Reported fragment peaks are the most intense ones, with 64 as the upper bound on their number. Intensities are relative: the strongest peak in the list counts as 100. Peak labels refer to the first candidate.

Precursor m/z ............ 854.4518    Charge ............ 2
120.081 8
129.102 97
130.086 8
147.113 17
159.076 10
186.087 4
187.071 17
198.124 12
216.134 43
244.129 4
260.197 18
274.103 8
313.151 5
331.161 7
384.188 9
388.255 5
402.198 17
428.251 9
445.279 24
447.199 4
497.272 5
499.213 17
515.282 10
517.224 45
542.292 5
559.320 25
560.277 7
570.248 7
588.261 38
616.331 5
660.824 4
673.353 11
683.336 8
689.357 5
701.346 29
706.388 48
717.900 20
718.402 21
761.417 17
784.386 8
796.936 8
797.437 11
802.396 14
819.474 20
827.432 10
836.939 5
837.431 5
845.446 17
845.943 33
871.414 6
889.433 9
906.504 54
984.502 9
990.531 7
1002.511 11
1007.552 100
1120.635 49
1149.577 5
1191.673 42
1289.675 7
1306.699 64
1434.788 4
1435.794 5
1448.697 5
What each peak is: 147.113 y1 +K, 260.197 y2 +I, 388.255 y3 +Q, 445.279 y4 +G, 559.320 y5 +N, 706.388 y6 +F, 819.474 y7 +I, 906.504 y8 +S, 1007.552 y9 +T, 1120.635 y10 +L, 1191.673 y11 +A, 1306.699 y12 +D, 1434.788 y13 +K, 717.900 y13^2, 761.417 y14^2 +S, 796.936 y15^2 +A, 187.071 b2 +DA, 274.103 b3 +S, 402.198 b4 +K, 517.224 b5 +D, 588.261 b6 +A, 701.346 b7 +L, 802.396 b8 +T, 889.433 b9 +S, 1002.511 b10 +I, 1149.577 b11 +F, 660.824 b13^2 +NG, 1448.697 b14 +Q, 129.102 y1-H2O, 130.086 y1-NH3, 428.251 y4-NH3, 542.292 y5-NH3, 689.357 y6-NH3, 990.531 y9-NH3, 1289.675 y12-NH3, 384.188 b4-H2O, 499.213 b5-H2O, 570.248 b6-H2O, 683.336 b7-H2O, 784.386 b8-H2O, 871.414 b9-H2O, 984.502 b10-H2O, 159.076 a2, 673.353 a7, 845.446 prec-H2O^2, 845.943 prec-NH3^2, 186.087 GQ internal, 198.124 SK-H2O internal, 216.134 SK internal, 244.129 KD internal, 313.151 SKD-H2O internal, 331.161 SKD internal, 447.199 FNGQ internal, 120.081 immonium F, 718.402 y13^2 13C, 797.437 y15^2 13C, 1435.794 y13 13C
Interpretation: DASKDALTSIFNGQIK (confident, 99%)
PTMs: none
Calculated mass: 1706.8839 Da
Mass error: +3.0 ppm
Cleavages seen: 15 of 15
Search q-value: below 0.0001
Source protein: Glutamine amidotransferase class-II (Amuc_0458, B2UNI4)
Protein positions: 73-88
Species: Akkermansia muciniphila

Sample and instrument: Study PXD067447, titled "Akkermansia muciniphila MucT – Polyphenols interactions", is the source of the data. Organism: Akkermansia muciniphila ATCC BAA-835. The sample: strain: MucT (ATCC BAA-835); material: cells; medium: basal medium; treatment: vehicle control; time: 21 h. The protease here was trypsin. Precursors were fragmented using HCD; instrument: Orbitrap Exploris 480.